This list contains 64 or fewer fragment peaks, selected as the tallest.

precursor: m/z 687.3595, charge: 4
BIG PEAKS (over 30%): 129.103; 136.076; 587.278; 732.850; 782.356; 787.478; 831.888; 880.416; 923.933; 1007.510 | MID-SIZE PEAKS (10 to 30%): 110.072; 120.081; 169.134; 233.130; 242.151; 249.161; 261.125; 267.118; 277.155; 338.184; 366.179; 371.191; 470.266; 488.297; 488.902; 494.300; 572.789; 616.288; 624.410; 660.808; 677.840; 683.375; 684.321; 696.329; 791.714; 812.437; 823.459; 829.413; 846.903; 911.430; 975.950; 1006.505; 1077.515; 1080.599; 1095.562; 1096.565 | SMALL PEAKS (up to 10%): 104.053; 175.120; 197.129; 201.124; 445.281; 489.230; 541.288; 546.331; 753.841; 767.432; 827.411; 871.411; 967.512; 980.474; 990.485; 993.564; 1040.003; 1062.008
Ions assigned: 488.30 y4, 827.41 y7, 990.49 y8, 1077.52 y9, 660.81 y11^2, 696.33 y12^2, 753.84 y13^2, 782.36 y14^2, 831.89 y15^2, 880.42 y16^2, 587.28 y16^3, 923.93 y17^2, 616.29 y17^3, 980.47 y18^2, 1062.01 y19^2, 242.15 b2, 624.41 b6, 787.48 b7, 129.10 y1-H2O, 871.41 y16-H2O^2, 169.13 int. PV-CO, 197.13 int. PV, 201.12 int. IS, 249.16 int. YI-CO, 277.16 int. YI, 110.07 H immonium, 136.08 Y immonium
Candidate peptides:
1) LQIGLVYISPVGDAGWSYSHDQGRK | very high
PTMs: none
Calculated mass: 2745.3875 Da
Mass error: +7.8 ppm
Cleavages seen: 14 of 24
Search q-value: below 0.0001
Organism: Nitratidesulfovibrio vulgaris

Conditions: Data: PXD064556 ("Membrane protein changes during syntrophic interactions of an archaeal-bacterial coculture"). The study covers Nitratidesulfovibrio vulgaris str. Hildenborough and Methanococcus maripaludis S2. Recorded for this sample: material: whole cells; medium: CCMA medium, anaerobic, 37 °C; time: stationary phase. The peptides come from proteins digested with trypsin. Instrument used: Orbitrap Exploris 480. Fragmentation used: HCD.